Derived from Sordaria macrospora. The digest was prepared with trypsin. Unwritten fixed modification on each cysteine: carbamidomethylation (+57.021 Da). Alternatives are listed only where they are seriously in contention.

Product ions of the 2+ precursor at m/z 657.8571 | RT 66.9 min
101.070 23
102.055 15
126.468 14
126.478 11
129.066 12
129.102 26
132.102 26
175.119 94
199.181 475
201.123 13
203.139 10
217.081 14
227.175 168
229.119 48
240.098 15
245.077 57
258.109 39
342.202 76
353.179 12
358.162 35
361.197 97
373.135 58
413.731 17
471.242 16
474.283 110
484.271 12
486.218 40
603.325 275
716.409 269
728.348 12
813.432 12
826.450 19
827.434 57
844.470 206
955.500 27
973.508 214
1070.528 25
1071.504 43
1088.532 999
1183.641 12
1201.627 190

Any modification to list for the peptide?
Negative.

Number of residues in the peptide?
Residues: 10.

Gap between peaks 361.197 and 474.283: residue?
The residue matching the gap of 113.086 is leucine or isoleucine (L/I), residue mass 113.084.

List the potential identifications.
ILDEQIELWR
Conf.: high
Runners-up: none

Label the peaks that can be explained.
101.07 → Imm-Q
102.06 → Imm-E
175.12 → y1
199.18 → a2
201.12 → internal LD-CO
217.08 → internal DE-CO
227.18 → b2
229.12 → internal LD
240.10 → internal EQ-H2O
245.08 → internal DE
258.11 → internal EQ
342.20 → b3
358.16 → internal LDE
361.20 → y2
373.14 → internal DEQ
413.73 → y6-H2O²⁺
471.24 → b4
474.28 → y3
486.22 → internal LDEQ
603.33 → y4
716.41 → y5
826.45 → y6-H2O
827.43 → y6-NH3
844.47 → y6
955.50 → y7-H2O
973.51 → y7
1070.53 → y8-H2O
1071.50 → y8-NH3
1088.53 → y8
1201.63 → y9